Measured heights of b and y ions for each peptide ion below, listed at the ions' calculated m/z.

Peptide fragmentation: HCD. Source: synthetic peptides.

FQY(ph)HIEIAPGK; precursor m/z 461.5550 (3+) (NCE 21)
    mz[147.113] = 50 [y1]
    mz[204.134] = 20 [y2]
    mz[276.134] = 150 [b2]
    mz[301.187] = 200 [y3]
    mz[328.615] = 60 [b4^2+]
    mz[364.221] = 90 [y7^2+]
    mz[372.224] = 100 [y4]
    mz[385.157] = 70 [b5^2+]
    mz[449.678] = 140 [b6^2+]
    mz[485.308] = 140 [y5]
    mz[506.220] = 50 [b7^2+]
    mz[541.739] = 60 [b8^2+]
    mz[554.265] = 999 [y9^2+]
    mz[614.351] = 150 [y6]
    mz[618.295] = 380 [y10^2+]
    mz[656.223] = 160 [b4]
    mz[727.435] = 30 [y7]
    mz[898.349] = 60 [b6]
    mz[1011.434] = 30 [b7]
    mz[1082.471] = 50 [b8]

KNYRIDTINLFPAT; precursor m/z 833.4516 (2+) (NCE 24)
    mz[191.103] = 20 [y2]
    mz[288.155] = 999 [y3]
    mz[435.224] = 150 [y4]
    mz[559.801] = 90 [b9^2+]
    mz[562.310] = 10 [b4]
    mz[616.343] = 290 [b10^2+]
    mz[662.351] = 10 [y6]
    mz[689.878] = 519 [b11^2+]
    mz[738.404] = 80 [b12^2+]
    mz[773.922] = 140 [b13^2+]
    mz[790.421] = 40 [b6]
    mz[1004.552] = 40 [b8]
    mz[1118.595] = 40 [b9]
    mz[1231.679] = 110 [b10]
    mz[1378.748] = 579 [b11]

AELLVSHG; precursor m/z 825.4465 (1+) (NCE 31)
    mz[201.087] = 300 [b2]
    mz[213.098] = 729 [y2]
    mz[300.130] = 999 [y3]
    mz[314.171] = 989 [b3]
    mz[399.199] = 380 [y4]
    mz[427.255] = 470 [b4]
    mz[512.283] = 140 [y5]
    mz[526.324] = 150 [b5]
    mz[625.367] = 180 [y6]

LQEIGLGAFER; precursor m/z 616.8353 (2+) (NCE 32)
    mz[175.119] = 100 [y1]
    mz[242.150] = 549 [b2]
    mz[304.162] = 20 [y2]
    mz[371.193] = 410 [b3]
    mz[451.230] = 40 [y3]
    mz[484.277] = 30 [b4]
    mz[522.267] = 50 [y4]
    mz[541.298] = 20 [b5]
    mz[579.289] = 350 [y5]
    mz[692.373] = 130 [y6]
    mz[749.394] = 889 [y7]
    mz[862.478] = 470 [y8]
    mz[991.521] = 999 [y9]
    mz[1119.579] = 30 [y10]

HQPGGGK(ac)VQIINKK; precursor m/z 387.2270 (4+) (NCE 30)
    mz[147.113] = 120 [y1]
    mz[182.092] = 30 [b3^2+]
    mz[210.603] = 90 [b4^2+]
    mz[239.114] = 10 [b5^2+]
    mz[266.125] = 999 [b2]
    mz[275.208] = 90 [y2]
    mz[338.222] = 10 [y8^3+]
    mz[352.677] = 40 [b7^2+]
    mz[357.229] = 10 [y9^3+]
    mz[389.251] = 190 [y3]
    mz[420.199] = 70 [b4]
    mz[421.777] = 110 [y7^2+]
    mz[477.220] = 40 [b5]
    mz[502.335] = 210 [y4]
    mz[506.829] = 50 [y8^2+]
    mz[534.242] = 30 [b6]
    mz[535.340] = 60 [y9^2+]
    mz[563.851] = 110 [y10^2+]
    mz[592.362] = 30 [y11^2+]
    mz[615.419] = 180 [y5]
    mz[704.347] = 40 [b7]
    mz[743.477] = 150 [y6]
    mz[842.546] = 120 [y7]

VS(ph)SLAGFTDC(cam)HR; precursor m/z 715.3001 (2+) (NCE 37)
    mz[175.119] = 240 [y1]
    mz[312.178] = 90 [y2]
    mz[354.106] = 60 [b3]
    mz[418.179] = 40 [y6^2+]
    mz[446.690] = 70 [y7^2+]
    mz[472.209] = 380 [y3]
    mz[482.209] = 90 [y8^2+]
    mz[538.751] = 10 [y9^2+]
    mz[587.235] = 160 [y4]
    mz[688.283] = 460 [y5]
    mz[835.352] = 230 [y6]
    mz[892.373] = 999 [y7]
    mz[963.410] = 679 [y8]
    mz[1076.494] = 130 [y9]
    mz[1163.526] = 20 [y10]

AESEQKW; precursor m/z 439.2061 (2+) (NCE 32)
    mz[201.087] = 428 [b2]
    mz[205.097] = 428 [y1]
    mz[288.119] = 39 [b3]
    mz[333.192] = 39 [y2]
    mz[673.315] = 39 [b6]
    mz[677.325] = 999 [y5]
    mz[806.368] = 143 [y6]

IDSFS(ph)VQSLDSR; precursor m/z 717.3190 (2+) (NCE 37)
    mz[175.119] = 240 [y1]
    mz[229.118] = 400 [b2]
    mz[262.151] = 999 [y2]
    mz[316.150] = 110 [b3]
    mz[377.178] = 170 [y3]
    mz[490.262] = 120 [y4]
    mz[577.294] = 480 [y5]
    mz[705.353] = 719 [y6]
    mz[804.421] = 260 [y7]
    mz[971.419] = 70 [y8]

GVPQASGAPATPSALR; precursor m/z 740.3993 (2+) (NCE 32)
    mz[175.119] = 80 [y1]
    mz[288.203] = 20 [y2]
    mz[382.208] = 10 [b4]
    mz[406.735] = 30 [y8^2+]
    mz[453.246] = 40 [b5]
    mz[540.278] = 20 [b6]
    mz[543.325] = 170 [y5]
    mz[613.828] = 20 [y13^2+]
    mz[644.373] = 60 [y6]
    mz[662.354] = 659 [y14^2+]
    mz[668.336] = 40 [b8]
    mz[715.410] = 40 [y7]
    mz[812.462] = 999 [y8]
    mz[883.500] = 110 [y9]
    mz[940.521] = 290 [y10]
    mz[1027.553] = 450 [y11]
    mz[1098.590] = 480 [y12]
    mz[1226.649] = 50 [y13]
    mz[1323.702] = 20 [y14]

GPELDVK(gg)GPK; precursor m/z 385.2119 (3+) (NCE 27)
    mz[147.113] = 110 [y1]
    mz[155.081] = 410 [b2]
    mz[244.166] = 250 [y2]
    mz[272.166] = 70 [y4^2+]
    mz[284.124] = 350 [b3]
    mz[301.187] = 999 [y3]
    mz[321.700] = 30 [y5^2+]
    mz[379.214] = 30 [y6^2+]
    mz[397.208] = 70 [b4]
    mz[435.756] = 50 [y7^2+]
    mz[512.235] = 250 [b5]
    mz[543.325] = 370 [y4]
    mz[548.803] = 90 [y9^2+]
    mz[611.304] = 110 [b6]
    mz[642.393] = 100 [y5]
    mz[757.420] = 270 [y6]
    mz[870.504] = 30 [y7]